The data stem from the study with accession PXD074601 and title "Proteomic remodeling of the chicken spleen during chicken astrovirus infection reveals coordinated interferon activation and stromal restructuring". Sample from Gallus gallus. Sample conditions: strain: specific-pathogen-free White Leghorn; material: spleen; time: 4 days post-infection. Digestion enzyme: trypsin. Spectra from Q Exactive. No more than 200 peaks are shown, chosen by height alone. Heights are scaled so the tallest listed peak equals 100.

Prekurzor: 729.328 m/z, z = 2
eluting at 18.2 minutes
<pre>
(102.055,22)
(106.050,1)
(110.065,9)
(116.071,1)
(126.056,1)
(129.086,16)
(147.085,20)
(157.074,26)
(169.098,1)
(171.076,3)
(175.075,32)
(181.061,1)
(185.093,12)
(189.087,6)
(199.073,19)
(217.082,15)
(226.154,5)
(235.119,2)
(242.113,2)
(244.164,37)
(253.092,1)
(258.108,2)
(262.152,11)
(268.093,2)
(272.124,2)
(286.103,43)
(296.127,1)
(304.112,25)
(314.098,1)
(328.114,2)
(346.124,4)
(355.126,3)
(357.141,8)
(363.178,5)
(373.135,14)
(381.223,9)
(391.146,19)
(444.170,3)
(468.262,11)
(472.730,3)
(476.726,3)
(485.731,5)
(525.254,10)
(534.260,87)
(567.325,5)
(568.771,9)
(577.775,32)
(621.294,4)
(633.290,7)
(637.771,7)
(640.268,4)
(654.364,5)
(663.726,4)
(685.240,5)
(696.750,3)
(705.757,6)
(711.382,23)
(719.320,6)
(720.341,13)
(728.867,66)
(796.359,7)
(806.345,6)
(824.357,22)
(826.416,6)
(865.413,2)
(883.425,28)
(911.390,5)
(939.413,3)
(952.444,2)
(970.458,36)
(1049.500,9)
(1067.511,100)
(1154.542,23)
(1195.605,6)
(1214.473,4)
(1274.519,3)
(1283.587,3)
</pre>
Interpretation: SSESPSGDGSVSHPK (prob. 0.99)
Calculated monoisotopic mass: 1456.6430 Da
Intensity explained: 66%
Annotation:
102.055  imm. E
185.093  internal-SP
189.087  internal-SE-CO
199.073  internal-SE-H2O
217.082  internal-SE
226.154  y2-H2O
235.119  internal-HP
242.113  internal-PSG
244.164  y2
272.124  internal-SPS
286.103  b3-H2O
304.112  b3
357.141  internal-PSGD
373.135  b4-H2O
381.223  y3
391.146  b4
468.262  y4
476.726  y10-H2O(2+)
485.731  y10(2+)
525.254  y11-H2O(2+)
534.260  y11(2+)
567.325  y5
568.771  y12-H2O(2+)
577.775  y12(2+)
633.290  y13-H2O(2+)
654.364  y6
711.382  y7
826.416  y8
865.413  y9-H2O
883.425  y9
952.444  y10-H2O
970.458  y10
1049.500  y11-H2O
1067.511  y11
1154.542  y12
1283.587  y13